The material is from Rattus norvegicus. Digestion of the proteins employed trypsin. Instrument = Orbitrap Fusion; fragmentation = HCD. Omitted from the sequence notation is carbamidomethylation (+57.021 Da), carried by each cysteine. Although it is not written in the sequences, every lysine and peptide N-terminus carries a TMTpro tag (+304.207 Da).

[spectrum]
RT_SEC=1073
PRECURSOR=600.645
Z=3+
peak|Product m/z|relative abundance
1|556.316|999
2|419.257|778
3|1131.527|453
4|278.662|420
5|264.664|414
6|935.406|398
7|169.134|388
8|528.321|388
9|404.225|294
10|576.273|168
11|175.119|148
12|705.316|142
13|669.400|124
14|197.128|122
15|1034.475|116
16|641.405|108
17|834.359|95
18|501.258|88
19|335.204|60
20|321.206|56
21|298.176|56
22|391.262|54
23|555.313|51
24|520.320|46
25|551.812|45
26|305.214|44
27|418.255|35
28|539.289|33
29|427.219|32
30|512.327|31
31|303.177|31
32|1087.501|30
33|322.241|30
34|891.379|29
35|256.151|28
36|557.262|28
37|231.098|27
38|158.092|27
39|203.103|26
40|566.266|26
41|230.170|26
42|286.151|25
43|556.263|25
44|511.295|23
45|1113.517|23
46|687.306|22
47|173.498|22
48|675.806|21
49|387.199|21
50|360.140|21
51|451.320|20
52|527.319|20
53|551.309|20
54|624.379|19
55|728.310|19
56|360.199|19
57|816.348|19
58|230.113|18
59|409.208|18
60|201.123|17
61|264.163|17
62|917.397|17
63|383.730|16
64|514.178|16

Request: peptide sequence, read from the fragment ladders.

Neutral mass 1798.913 Da (precursor m/z 600.645, 3+).

y ladder, starting at 19.018 for water plus a proton, read from the C-terminus:
y1 175.119: +156.101 = R
y2 303.177: +128.058 = Q
y3 404.225: +101.048 = T
y5 576.273: +172.048 = a gap (could be D + G, in either order)
y6 705.316: +129.043 = E
y7 834.359: +129.043 = E
y8 935.406: +101.047 = T
y9 1034.475: +99.069 = V
y10 1131.527: +97.052 = P
Delta (MH+ - last y): 668.39 = a gap, left open

Series: b; read from: N-terminus; start: a proton (1.007):
b1 419.257: +418.250 = N with the terminal +304.21
b2 556.316: +137.059 = H
b3 669.400: +113.084 = L/I

What the steps support is NHLPVTEE[172.048 Da]TQR; they leave the rest open. Read L as L or I.

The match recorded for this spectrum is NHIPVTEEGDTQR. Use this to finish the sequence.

172.048: GD, 172.048 by calculation
Calculated mass 1798.913 Da; observed 1798.913 Da.

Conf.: 0.99
Annotation:
mz,ion
158.092,y1-NH3
169.134,internal PV-CO
175.119,y1
197.128,internal PV
201.123,internal VT
203.103,internal TE-CO
230.113,internal TQ
231.098,internal TE
278.662,b2^2+
286.151,y2-NH3
298.176,internal PVT
303.177,y2
305.214,intact tag
335.204,b3^2+
360.140,internal TEE
383.730,b4^2+
387.199,y3-NH3
391.262,a1
404.225,y3
419.257,b1
427.219,internal PVTE
528.321,a2
539.289,b2-NH3
556.263,internal PVTEE
556.316,b2
557.262,y10-H2O^2+
566.266,y10^2+
576.273,y5
641.405,a3
669.400,b3
687.306,y6-H2O
705.316,y6
816.348,y7-H2O
834.359,y7
917.397,y8-H2O
935.406,y8
1034.475,y9
1113.517,y10-H2O
1131.527,y10